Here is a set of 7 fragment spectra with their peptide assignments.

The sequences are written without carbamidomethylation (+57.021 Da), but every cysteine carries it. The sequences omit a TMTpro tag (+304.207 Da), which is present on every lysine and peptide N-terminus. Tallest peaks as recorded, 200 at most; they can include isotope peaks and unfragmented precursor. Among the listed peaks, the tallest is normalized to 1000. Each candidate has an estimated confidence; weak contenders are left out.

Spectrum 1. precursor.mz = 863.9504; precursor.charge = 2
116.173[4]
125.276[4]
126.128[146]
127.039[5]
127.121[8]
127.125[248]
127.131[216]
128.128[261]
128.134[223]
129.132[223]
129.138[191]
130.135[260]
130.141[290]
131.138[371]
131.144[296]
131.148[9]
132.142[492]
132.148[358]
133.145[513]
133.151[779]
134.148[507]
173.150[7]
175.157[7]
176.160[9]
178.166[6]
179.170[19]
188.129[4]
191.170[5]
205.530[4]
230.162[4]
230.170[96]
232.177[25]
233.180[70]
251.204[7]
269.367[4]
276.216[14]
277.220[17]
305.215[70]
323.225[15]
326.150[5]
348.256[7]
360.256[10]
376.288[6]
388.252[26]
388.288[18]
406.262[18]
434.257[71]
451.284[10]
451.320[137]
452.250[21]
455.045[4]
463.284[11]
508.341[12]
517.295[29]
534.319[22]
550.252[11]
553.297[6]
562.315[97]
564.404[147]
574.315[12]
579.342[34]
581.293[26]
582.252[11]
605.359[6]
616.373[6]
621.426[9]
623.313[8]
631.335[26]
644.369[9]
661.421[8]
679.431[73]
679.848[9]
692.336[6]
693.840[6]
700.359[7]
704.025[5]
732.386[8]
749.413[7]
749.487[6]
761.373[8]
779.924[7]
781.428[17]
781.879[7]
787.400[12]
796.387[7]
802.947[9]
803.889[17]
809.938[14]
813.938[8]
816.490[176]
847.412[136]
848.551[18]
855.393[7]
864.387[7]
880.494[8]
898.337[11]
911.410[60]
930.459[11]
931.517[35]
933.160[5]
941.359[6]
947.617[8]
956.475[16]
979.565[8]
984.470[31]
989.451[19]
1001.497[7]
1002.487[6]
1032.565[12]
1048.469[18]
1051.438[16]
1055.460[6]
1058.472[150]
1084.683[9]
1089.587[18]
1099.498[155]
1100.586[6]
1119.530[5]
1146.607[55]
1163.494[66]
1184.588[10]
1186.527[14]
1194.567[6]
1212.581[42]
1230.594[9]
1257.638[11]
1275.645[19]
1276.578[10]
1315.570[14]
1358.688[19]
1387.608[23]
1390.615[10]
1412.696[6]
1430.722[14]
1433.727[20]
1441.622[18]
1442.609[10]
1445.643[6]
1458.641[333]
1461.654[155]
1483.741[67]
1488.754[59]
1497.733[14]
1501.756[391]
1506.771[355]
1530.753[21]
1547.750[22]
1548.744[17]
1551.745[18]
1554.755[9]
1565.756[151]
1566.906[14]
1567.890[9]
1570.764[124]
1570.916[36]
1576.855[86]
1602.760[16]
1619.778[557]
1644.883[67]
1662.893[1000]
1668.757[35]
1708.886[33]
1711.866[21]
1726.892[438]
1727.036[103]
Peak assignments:
451.320	y1
564.404	y2
679.431	y3
816.490	y4
931.517	y5
1032.565	y6
1089.587	y7
1146.607	y8
1275.645	y9
452.250	b1
581.293	b2
796.387	b5
911.410	b6
1048.469	b7
1163.494	b8
582.252	b8++
1276.578	b9
661.421	y3-H2O
1257.638	y9-H2O
517.295	b2-CH4SO
574.315	b3-CH4SO
631.335	b4-CH4SO
732.386	b5-CH4SO
847.412	b6-CH4SO
984.470	b7-CH4SO
1099.498	b8-CH4SO
1212.581	b9-CH4SO
553.297	a2
1726.892	precursor
305.215	intact tag
126.128	reporter ion
127.121	reporter ion
127.125	reporter ion
127.131	reporter ion
128.128	reporter ion
128.134	reporter ion
129.132	reporter ion
129.138	reporter ion
130.135	reporter ion
130.141	reporter ion
131.138	reporter ion
131.144	reporter ion
131.148	reporter ion
132.142	reporter ion
132.148	reporter ion
133.145	reporter ion
133.151	reporter ion
134.148	reporter ion
Peptide candidates:
1) M[Oxidation]EGGTDHDLK (confidence 90%)

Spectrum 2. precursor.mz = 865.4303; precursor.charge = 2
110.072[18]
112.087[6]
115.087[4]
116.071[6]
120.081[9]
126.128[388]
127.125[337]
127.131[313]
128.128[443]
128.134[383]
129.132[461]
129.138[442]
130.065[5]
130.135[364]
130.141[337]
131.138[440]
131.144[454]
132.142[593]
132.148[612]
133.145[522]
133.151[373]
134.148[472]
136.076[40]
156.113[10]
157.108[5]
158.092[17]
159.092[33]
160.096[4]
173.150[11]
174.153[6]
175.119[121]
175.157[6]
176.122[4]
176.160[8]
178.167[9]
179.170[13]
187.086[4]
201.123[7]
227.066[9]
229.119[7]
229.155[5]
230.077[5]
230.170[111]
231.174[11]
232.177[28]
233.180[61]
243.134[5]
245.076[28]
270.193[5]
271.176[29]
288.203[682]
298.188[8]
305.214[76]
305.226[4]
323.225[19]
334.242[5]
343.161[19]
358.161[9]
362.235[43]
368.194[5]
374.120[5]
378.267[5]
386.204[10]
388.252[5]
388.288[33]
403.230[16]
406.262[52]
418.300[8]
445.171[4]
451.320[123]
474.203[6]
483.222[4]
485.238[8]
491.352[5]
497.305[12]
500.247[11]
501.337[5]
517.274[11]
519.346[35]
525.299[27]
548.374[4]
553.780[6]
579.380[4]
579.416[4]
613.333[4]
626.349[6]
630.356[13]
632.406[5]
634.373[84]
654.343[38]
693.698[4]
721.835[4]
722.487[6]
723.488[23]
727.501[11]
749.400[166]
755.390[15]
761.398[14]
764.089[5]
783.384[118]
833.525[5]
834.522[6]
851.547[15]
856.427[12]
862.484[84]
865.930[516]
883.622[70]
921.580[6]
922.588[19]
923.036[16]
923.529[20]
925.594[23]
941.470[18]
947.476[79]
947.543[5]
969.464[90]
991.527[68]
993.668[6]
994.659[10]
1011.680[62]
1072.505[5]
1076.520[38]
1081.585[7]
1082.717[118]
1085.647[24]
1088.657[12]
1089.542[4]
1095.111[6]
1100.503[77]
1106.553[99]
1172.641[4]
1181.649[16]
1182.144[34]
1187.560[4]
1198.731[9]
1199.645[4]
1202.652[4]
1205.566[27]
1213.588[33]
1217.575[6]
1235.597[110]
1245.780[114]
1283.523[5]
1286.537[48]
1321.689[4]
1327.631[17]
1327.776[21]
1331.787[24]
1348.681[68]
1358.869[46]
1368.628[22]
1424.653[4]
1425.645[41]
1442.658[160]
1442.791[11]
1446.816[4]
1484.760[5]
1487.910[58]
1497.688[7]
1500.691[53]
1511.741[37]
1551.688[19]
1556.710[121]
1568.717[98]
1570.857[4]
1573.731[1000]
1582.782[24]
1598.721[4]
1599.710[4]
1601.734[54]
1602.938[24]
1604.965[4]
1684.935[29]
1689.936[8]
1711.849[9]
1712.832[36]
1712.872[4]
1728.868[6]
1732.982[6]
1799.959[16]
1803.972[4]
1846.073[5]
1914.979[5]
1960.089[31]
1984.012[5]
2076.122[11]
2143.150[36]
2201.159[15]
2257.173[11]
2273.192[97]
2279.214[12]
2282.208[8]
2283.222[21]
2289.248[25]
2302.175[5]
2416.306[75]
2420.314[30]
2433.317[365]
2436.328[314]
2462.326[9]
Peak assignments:
175.119	y1
288.203	y2
403.230	y3
517.274	y4
630.356	y5
761.398	y6
947.476	y7
1076.520	y8
1205.566	y9
1368.628	y10
362.235	b1
525.299	b2
654.343	b3
783.384	b4
969.464	b5
1100.503	b6
1213.588	b7
1327.631	b8
1442.658	b9
157.108	y1-H2O
158.092	y1-NH3
270.193	y2-H2O
271.176	y2-NH3
386.204	y3-NH3
500.247	y4-NH3
613.333	y5-NH3
1187.560	y9-H2O
1424.653	b9-H2O
334.242	a1
497.305	a2
626.349	a3
755.390	a4
941.470	a5
1072.505	a6
856.427	precursor-H2O++
343.161	int LND
445.171	int EEW
474.203	int MLND
112.087	imm. R-NH3
136.076	imm. Y
159.092	imm. W
305.214	intact tag
126.128	reporter ion
127.125	reporter ion
127.131	reporter ion
128.128	reporter ion
128.134	reporter ion
129.132	reporter ion
129.138	reporter ion
130.135	reporter ion
130.141	reporter ion
131.138	reporter ion
131.144	reporter ion
132.142	reporter ion
132.148	reporter ion
133.145	reporter ion
133.151	reporter ion
134.148	reporter ion
160.096	imm. W 13C
176.122	y1 13C
Peptide candidates:
1) GYEEWMLNDIR (confidence 99%)

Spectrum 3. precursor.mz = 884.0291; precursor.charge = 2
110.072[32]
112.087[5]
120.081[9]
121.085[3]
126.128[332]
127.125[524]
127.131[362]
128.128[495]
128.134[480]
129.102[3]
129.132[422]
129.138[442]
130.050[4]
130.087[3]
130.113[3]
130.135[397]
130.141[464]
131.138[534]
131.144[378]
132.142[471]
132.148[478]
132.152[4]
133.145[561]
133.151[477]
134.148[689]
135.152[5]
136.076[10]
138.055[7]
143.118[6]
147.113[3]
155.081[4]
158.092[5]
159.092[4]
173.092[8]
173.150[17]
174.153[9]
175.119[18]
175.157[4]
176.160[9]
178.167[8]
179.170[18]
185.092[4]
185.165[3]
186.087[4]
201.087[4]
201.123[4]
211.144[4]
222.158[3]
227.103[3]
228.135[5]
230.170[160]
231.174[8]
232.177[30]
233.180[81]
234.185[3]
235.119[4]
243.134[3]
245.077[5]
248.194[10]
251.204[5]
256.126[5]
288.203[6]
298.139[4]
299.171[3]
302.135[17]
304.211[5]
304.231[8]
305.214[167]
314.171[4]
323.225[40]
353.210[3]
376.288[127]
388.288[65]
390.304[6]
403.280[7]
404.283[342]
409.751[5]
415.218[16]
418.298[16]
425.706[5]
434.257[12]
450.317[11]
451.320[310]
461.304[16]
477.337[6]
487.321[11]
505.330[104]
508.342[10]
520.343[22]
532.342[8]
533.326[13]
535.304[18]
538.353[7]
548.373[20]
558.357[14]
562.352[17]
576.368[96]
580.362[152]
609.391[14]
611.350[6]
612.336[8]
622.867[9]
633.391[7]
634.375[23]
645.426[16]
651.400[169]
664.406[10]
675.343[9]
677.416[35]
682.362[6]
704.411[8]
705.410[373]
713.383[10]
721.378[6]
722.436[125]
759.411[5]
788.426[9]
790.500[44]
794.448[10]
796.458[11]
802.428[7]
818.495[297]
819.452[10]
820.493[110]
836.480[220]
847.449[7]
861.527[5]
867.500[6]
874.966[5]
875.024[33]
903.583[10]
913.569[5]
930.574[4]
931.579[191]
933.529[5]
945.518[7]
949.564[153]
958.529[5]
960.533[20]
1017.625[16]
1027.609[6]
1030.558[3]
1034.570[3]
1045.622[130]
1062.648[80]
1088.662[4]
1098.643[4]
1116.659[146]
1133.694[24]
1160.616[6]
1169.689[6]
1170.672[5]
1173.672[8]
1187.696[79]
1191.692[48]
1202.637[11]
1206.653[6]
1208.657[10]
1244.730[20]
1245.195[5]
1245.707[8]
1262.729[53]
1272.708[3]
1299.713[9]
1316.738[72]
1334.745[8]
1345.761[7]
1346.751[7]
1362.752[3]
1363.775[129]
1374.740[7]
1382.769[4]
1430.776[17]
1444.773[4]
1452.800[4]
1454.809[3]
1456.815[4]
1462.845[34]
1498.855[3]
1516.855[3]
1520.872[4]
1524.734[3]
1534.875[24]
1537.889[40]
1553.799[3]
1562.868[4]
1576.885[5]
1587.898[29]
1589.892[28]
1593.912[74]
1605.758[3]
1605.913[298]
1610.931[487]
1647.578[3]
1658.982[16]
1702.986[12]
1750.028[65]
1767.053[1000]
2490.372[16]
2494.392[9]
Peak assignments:
451.320	y1
580.362	y2
651.400	y3
722.436	y4
836.480	y5
949.564	y6
1062.648	y7
1191.692	y8
1262.729	y9
1363.775	y10
404.283	b1
505.330	b2
576.368	b3
705.410	b4
818.495	b5
931.579	b6
1045.622	b7
1116.659	b8
1187.696	b9
1316.738	b10
562.352	y2-H2O
633.391	y3-H2O
634.375	y3-NH3
819.452	y5-NH3
1173.672	y8-H2O
622.867	y9-H2O++
1345.761	y10-H2O
1346.751	y10-NH3
487.321	b2-H2O
558.357	b3-H2O
913.569	b6-H2O
1027.609	b7-H2O
1098.643	b8-H2O
1169.689	b9-H2O
1170.672	b9-NH3
1299.713	b10-NH3
376.288	a1
477.337	a2
548.373	a3
677.416	a4
790.500	a5
903.583	a6
1017.625	a7
1088.662	a8
875.024	precursor-H2O++
1767.053	precursor
155.081	int TA-H2O
158.092	int NA-CO
173.092	int TA
186.087	int NA
201.087	int AE
228.135	int IN
243.134	int EI
299.171	int INA
302.135	int TAE
314.171	int AEI
415.218	int TAEI
305.214	intact tag
126.128	reporter ion
127.125	reporter ion
127.131	reporter ion
128.128	reporter ion
128.134	reporter ion
129.132	reporter ion
129.138	reporter ion
130.135	reporter ion
130.141	reporter ion
131.138	reporter ion
131.144	reporter ion
132.142	reporter ion
132.148	reporter ion
132.152	reporter ion
133.145	reporter ion
133.151	reporter ion
134.148	reporter ion
135.152	reporter ion
Peptide candidates:
1) VTAEIINAAEK (confidence 99%)

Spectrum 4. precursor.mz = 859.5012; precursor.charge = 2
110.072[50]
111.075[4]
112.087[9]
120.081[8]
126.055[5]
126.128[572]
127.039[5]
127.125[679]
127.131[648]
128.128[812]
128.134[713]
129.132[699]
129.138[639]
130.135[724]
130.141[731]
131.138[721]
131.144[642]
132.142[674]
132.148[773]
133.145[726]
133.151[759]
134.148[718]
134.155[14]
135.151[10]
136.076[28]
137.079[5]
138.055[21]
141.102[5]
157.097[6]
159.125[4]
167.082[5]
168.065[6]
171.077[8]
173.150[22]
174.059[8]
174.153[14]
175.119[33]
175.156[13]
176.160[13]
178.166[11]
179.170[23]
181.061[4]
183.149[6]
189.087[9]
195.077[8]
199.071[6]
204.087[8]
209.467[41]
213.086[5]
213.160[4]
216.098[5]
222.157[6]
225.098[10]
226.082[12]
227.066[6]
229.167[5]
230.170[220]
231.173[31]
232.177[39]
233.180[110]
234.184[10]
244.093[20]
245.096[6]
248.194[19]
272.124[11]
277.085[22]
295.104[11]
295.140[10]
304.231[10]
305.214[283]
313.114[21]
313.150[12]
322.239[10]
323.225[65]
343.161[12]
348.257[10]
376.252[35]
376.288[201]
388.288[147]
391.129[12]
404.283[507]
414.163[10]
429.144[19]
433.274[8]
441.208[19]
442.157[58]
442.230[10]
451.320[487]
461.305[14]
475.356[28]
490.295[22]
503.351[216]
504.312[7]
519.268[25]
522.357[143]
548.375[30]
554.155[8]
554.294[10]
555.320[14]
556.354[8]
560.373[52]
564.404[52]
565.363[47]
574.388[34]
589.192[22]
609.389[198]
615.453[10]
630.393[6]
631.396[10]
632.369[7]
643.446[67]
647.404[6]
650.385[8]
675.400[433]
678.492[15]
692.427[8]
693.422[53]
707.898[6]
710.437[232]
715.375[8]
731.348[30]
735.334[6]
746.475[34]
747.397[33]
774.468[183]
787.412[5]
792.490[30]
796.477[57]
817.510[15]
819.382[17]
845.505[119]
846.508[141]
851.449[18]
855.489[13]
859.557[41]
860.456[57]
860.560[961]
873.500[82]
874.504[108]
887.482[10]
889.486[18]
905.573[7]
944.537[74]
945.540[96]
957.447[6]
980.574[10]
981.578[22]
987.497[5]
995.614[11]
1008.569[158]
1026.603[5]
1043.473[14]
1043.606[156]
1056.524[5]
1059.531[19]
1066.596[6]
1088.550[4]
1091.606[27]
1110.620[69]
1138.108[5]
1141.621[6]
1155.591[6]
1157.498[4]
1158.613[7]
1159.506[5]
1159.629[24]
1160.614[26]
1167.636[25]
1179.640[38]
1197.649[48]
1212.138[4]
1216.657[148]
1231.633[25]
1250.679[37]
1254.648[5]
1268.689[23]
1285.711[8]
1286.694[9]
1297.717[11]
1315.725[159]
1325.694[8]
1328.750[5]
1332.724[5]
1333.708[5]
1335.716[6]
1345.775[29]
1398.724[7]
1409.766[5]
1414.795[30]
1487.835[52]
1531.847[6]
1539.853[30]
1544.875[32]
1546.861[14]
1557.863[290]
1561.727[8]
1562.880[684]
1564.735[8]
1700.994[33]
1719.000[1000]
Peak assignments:
451.320	y1
522.357	y2
609.389	y3
710.437	y4
873.500	y5
944.537	y6
1043.606	y7
404.283	b1
503.351	b2
560.373	b3
675.400	b4
774.468	b5
845.505	b6
1008.569	b7
692.427	y4-H2O
855.489	y5-H2O
1197.649	y9-H2O
1091.606	b8-H2O
376.288	a1
475.356	a2
647.404	a4
746.475	a5
817.510	a6
980.574	a7
157.097	int VG
171.077	int TS-H2O
189.087	int TS
272.124	int VGD
343.161	int GDVA
136.076	imm. Y
305.214	intact tag
126.128	reporter ion
127.125	reporter ion
127.131	reporter ion
128.128	reporter ion
128.134	reporter ion
129.132	reporter ion
129.138	reporter ion
130.135	reporter ion
130.141	reporter ion
131.138	reporter ion
131.144	reporter ion
132.142	reporter ion
132.148	reporter ion
133.145	reporter ion
133.151	reporter ion
134.148	reporter ion
134.155	reporter ion
135.151	reporter ion
137.079	imm. Y 13C
Peptide candidates:
1) VVGDVAYTSAK (confidence 99%)

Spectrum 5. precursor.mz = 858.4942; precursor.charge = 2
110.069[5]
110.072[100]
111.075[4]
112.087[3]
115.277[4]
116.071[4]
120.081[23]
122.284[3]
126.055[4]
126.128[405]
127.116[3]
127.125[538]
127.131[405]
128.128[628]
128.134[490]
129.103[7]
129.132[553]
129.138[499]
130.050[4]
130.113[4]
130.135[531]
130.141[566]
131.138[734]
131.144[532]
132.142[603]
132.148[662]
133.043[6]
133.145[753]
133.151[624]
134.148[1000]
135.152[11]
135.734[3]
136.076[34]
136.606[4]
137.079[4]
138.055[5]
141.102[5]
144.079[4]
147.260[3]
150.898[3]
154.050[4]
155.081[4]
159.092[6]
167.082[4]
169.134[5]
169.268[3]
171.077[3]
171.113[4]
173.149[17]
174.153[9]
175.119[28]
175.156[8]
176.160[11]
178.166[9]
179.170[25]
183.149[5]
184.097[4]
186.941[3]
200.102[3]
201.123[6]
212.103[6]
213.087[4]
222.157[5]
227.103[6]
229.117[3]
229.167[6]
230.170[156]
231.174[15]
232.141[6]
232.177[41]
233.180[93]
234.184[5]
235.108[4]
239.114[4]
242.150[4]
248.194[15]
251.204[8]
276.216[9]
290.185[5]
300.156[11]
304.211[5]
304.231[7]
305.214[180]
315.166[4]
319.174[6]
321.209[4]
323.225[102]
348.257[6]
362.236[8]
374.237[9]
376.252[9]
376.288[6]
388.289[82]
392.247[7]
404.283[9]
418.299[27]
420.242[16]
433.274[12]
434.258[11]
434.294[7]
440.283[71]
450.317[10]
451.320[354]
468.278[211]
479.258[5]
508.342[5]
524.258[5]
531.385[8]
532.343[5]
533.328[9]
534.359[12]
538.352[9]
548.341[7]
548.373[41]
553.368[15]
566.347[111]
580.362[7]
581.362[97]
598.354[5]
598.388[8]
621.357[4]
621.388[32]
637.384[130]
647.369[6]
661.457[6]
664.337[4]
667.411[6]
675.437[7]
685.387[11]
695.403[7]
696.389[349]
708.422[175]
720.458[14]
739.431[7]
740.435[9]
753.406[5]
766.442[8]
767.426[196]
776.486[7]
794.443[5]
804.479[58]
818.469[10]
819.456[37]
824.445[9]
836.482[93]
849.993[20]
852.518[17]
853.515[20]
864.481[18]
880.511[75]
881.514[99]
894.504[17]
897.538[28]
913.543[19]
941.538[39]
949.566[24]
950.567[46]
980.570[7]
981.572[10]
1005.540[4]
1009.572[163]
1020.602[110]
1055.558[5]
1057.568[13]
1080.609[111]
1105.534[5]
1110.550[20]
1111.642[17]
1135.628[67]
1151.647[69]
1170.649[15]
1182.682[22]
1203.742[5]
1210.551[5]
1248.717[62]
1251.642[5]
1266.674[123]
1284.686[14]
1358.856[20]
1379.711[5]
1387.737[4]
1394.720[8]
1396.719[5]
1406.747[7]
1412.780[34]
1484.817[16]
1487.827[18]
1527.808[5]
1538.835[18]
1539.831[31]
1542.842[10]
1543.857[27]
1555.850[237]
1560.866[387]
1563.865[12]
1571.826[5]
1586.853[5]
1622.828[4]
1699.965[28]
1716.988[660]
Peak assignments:
451.320	y1
566.347	y2
637.384	y3
708.422	y4
836.482	y5
949.566	y6
1020.602	y7
1135.628	y8
1248.717	y9
468.278	b1
581.362	b2
696.389	b3
767.426	b4
880.511	b5
434.294	y1-NH3
548.341	y2-H2O
818.469	y5-H2O
819.456	y5-NH3
440.283	a1
553.368	a2
739.431	a4
852.518	a5
300.156	int LDA
136.076	imm. Y
305.214	intact tag
126.128	reporter ion
127.125	reporter ion
127.131	reporter ion
128.128	reporter ion
128.134	reporter ion
129.132	reporter ion
129.138	reporter ion
130.135	reporter ion
130.141	reporter ion
131.138	reporter ion
131.144	reporter ion
132.142	reporter ion
132.148	reporter ion
133.145	reporter ion
133.151	reporter ion
134.148	reporter ion
135.152	reporter ion
137.079	imm. Y 13C
Peptide candidates:
1) YLDALQAADK (confidence 99%)

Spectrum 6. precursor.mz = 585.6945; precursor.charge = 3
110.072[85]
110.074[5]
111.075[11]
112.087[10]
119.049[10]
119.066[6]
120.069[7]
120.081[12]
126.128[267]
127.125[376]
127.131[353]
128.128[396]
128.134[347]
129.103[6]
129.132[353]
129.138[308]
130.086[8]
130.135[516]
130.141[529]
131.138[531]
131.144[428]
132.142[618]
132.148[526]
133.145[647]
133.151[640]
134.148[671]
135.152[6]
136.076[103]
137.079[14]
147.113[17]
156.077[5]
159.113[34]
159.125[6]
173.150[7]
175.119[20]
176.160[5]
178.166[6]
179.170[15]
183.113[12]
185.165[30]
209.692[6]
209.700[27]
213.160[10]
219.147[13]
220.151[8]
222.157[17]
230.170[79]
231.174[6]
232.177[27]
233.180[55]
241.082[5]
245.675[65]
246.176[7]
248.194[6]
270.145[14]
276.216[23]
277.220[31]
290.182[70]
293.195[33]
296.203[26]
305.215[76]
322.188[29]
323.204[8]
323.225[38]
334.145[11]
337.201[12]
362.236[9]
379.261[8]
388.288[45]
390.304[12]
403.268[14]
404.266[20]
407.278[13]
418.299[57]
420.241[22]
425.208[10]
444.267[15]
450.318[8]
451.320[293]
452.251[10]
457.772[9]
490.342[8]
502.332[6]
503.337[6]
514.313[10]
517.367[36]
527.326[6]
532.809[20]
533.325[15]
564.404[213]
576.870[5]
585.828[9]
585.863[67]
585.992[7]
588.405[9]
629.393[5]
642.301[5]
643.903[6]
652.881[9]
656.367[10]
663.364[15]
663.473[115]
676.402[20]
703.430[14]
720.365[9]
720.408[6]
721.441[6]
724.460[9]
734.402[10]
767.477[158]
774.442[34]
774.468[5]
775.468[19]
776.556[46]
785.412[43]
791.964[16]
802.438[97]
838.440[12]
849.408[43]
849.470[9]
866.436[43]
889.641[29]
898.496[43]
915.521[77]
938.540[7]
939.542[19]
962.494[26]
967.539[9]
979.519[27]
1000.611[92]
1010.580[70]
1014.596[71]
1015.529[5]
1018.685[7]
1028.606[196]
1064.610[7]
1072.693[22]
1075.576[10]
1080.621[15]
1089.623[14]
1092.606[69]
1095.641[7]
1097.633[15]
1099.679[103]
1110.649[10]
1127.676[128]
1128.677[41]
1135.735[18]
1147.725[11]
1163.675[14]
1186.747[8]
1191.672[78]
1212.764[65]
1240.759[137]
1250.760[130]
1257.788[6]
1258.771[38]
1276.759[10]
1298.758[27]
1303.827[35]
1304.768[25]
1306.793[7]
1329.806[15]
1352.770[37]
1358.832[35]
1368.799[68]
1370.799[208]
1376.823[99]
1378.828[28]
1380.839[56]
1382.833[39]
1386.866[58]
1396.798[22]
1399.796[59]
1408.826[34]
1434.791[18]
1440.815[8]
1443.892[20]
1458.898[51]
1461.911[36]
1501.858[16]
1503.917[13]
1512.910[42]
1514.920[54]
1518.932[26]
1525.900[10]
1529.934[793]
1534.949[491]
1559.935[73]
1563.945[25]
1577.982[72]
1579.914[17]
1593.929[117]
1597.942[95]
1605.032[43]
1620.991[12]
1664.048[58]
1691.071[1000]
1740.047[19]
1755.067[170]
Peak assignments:
451.320	y1
564.404	y2
663.473	y3
776.556	y4
889.641	y5
1018.685	y6
1147.725	y7
1303.827	y8
452.251	b1
866.436	b4
979.519	b5
1092.606	b6
1191.672	b7
1304.768	b8
652.881	b8++
643.903	y8-NH3++
720.365	b3-NH3
802.438	b4-CH4SO
849.408	b4-NH3
425.208	b4-NH3++
915.521	b5-CH4SO
962.494	b5-NH3
1028.606	b6-CH4SO
1075.576	b6-NH3
1127.676	b7-CH4SO
1240.759	b8-CH4SO
838.440	a4
1064.610	a6
1163.675	a7
1276.759	a8
1755.067	precursor
112.087	imm. R-NH3
305.215	intact tag
126.128	reporter ion
127.125	reporter ion
127.131	reporter ion
128.128	reporter ion
128.134	reporter ion
129.132	reporter ion
129.138	reporter ion
130.135	reporter ion
130.141	reporter ion
131.138	reporter ion
131.144	reporter ion
132.142	reporter ion
132.148	reporter ion
133.145	reporter ion
133.151	reporter ion
134.148	reporter ion
135.152	reporter ion
1128.677	b7-CH4SO 13C
Peptide candidates:
1) M[Oxidation]REELLVIK (confidence 90%)

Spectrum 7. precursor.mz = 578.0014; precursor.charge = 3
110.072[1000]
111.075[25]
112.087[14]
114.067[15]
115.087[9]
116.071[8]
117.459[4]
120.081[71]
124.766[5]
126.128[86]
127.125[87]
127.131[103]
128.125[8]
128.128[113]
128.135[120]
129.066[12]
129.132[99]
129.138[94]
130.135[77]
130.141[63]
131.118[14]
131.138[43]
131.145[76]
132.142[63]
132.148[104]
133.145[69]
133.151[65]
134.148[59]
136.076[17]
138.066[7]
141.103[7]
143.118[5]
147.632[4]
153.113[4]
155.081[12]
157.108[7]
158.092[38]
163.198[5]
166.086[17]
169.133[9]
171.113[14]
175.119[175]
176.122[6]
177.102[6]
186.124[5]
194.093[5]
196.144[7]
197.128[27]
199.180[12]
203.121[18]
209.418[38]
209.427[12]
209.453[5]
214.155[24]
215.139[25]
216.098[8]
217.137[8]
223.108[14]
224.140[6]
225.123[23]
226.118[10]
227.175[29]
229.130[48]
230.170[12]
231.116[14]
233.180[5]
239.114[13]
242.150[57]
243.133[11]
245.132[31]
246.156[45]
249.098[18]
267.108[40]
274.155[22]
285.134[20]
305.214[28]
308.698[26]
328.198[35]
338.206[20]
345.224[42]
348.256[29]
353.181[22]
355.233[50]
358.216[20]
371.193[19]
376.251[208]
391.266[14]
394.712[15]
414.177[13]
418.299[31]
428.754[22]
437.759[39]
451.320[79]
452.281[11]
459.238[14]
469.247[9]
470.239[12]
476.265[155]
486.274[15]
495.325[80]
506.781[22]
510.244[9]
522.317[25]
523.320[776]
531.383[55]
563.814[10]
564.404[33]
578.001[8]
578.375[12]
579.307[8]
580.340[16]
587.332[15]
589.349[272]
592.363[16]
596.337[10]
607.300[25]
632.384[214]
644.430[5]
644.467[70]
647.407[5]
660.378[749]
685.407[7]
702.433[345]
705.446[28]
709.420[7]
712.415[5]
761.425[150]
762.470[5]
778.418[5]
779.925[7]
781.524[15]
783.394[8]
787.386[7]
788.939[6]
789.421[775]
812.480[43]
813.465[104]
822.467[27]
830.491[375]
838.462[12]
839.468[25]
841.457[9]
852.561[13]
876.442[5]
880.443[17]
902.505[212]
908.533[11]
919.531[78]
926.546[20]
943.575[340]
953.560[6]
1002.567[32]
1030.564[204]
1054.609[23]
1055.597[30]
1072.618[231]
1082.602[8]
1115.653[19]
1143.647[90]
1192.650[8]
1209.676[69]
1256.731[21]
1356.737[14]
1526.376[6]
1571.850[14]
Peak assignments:
175.119	y1
246.156	y2
345.224	y3
476.265	y4
589.349	y5
702.433	y6
830.491	y7
943.575	y8
1072.618	y9
1209.676	y10
1356.737	y11
376.251	b1
523.320	b2
660.378	b3
789.421	b4
902.505	b5
1030.564	b6
1143.647	b7
1256.731	b8
157.108	y1-H2O
158.092	y1-NH3
229.130	y2-NH3
328.198	y3-NH3
459.238	y4-NH3
685.407	y6-NH3
813.465	y7-NH3
926.546	y8-NH3
1054.609	y9-H2O
1055.597	y9-NH3
1192.650	y10-NH3
596.337	y10-H2O++
506.781	b6-H2O++
563.814	b7-NH3++
348.256	a1
495.325	a2
632.384	a3
761.425	a4
1002.567	a6
1115.653	a7
578.001	precursor+++
143.118	int VA-CO
171.113	int VA
199.180	int LL-CO
203.121	int MV-CO
214.155	int LQ-CO
215.139	int EL-CO
217.137	int LM-CO
225.123	int EL-H2O
227.175	int LL
231.116	int MV
239.114	int HE-CO
242.150	int LQ
243.133	int EL
245.132	int LM
249.098	int HE-H2O
267.108	int HE
285.134	int FH
353.181	int ELQ-H2O
355.233	int LQL
358.216	int LLM
371.193	int ELQ
414.177	int FHE
486.274	int QLLM
110.072	imm. H
112.087	imm. R-NH3
120.081	imm. F
305.214	intact tag
126.128	reporter ion
127.125	reporter ion
127.131	reporter ion
128.125	reporter ion
128.128	reporter ion
128.135	reporter ion
129.132	reporter ion
129.138	reporter ion
130.135	reporter ion
130.141	reporter ion
131.138	reporter ion
131.145	reporter ion
132.142	reporter ion
132.148	reporter ion
133.145	reporter ion
133.151	reporter ion
134.148	reporter ion
111.075	imm. H 13C
176.122	y1 13C
Peptide candidates:
1) AFHELQLLMVAR (confidence 99%)

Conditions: Organism(s): Python bivittatus. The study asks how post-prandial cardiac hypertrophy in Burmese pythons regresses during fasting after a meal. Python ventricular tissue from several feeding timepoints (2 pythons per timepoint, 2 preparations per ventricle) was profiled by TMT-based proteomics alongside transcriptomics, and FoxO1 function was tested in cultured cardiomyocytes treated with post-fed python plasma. Peptides were generated by digestion with trypsin. The instrument used was Q Exactive HF-X. Fragment peaks have been charge-reduced to 1+ wherever their charge could be determined.